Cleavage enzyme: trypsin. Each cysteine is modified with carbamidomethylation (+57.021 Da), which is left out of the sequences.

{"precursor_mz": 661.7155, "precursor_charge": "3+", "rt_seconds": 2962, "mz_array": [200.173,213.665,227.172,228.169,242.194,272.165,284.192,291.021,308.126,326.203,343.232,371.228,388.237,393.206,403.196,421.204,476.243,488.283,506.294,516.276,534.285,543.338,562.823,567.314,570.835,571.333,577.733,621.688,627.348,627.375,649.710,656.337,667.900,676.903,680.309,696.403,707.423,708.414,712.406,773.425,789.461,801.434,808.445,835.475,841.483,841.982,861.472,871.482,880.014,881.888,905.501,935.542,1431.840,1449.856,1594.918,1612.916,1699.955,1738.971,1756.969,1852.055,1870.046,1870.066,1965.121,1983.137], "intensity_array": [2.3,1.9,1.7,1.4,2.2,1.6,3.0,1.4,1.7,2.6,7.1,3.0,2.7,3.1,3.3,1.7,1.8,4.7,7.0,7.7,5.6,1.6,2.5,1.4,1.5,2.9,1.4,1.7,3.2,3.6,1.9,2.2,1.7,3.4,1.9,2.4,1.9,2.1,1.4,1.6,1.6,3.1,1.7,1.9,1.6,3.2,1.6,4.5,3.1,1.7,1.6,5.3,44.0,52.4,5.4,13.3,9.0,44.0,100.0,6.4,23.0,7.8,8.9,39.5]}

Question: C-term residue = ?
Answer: Arginine, written R.

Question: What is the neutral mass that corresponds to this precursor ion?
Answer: 1982.125 Da, where the mass equals 3 times (m/z − 1.00728).

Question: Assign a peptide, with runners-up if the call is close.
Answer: LIGSYPVIGIRPTIDGRR
Certainty: high, 99%
Close rivals: -

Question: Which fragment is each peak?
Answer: 227.17 [b(2)], 284.19 [b(3)], 343.23 [a(4)], 371.23 [b(4)], 388.24 [y(3)], 421.20 [int(IGSY)], 506.29 [a(5)], 516.28 [b(5)-18], 534.29 [b(5)], 570.84 [y(10)^2], 627.38 [y(11)^2], 667.90 [y(12)-18^2], 676.90 [y(12)^2], 712.41 [b(7)-18], 789.46 [b(15)-18^2], 841.48 [y(15)-18^2], 841.98 [y(15)-17^2], 935.54 [y(17)^2], 1431.84 [y(13)-18], 1449.86 [y(13)], 1594.92 [y(14)-18], 1612.92 [y(14)], 1699.96 [y(15)], 1738.97 [y(16)-18], 1756.97 [y(16)], 1852.06 [y(17)-18], 1870.07 [y(17)], 1983.14 [precursor]

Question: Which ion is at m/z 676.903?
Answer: m/z 676.903 is due to y(12)^2, that is, the last 12 residues (VIGIRPTIDGRR), charge 2+.

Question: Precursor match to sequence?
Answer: Error in ppm: -9.0 (calculated m/z 661.7215).

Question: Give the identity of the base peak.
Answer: The m/z 1756.969 peak is y(16), meaning the last 16 residues (GSYPVIGIRPTIDGRR), charge 1+.